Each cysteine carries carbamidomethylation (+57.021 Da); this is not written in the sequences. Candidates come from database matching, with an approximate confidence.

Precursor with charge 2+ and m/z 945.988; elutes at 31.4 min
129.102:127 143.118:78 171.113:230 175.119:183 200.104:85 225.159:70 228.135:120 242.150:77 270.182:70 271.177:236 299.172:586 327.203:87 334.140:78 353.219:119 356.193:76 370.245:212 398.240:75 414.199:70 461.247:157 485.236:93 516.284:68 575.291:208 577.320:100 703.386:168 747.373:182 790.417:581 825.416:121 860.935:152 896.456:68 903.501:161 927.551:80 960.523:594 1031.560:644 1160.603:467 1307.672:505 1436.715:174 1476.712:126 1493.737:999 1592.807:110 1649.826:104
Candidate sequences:
1) VAAGVGEFEAGISKNGQTR 99%
PTMs: none
Formula: C80H131N25O28
Precursor neutral mass: 1889.961 Da
Identified fragments:
* 143.118 = a2
* 171.113 = b2
* 175.119 = y1
* 200.104 = internal AAG
* 228.135 = internal AGV
* 242.150 = b3
* 271.177 = a4
* 299.172 = b4
* 334.140 = internal GEF
* 370.245 = a5
* 398.240 = b5
* 461.247 = y4
* 516.284 = y10++
* 575.291 = y5
* 703.386 = y6
* 747.373 = y14++
* 790.417 = y7
* 825.416 = y16++
* 860.935 = y17++
* 896.456 = y18++
* 903.501 = y8
* 960.523 = y9
* 1031.560 = y10
* 1160.603 = y11
* 1307.672 = y12
* 1436.715 = y13
* 1476.712 = y14-NH3
* 1493.737 = y14
* 1592.807 = y15
* 1649.826 = y16

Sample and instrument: organism=Homo sapiens. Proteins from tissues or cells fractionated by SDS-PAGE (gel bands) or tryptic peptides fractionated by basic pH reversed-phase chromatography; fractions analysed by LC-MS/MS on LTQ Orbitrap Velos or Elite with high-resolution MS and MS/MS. Sample conditions: clinical group: histologically normal; time: adult; material: natural killer cells; extract: basic reversed-phase peptide fractionation; method: basic reversed-phase fractionation, LTQ Orbitrap Elite; fraction: 28. Fragmentation by HCD.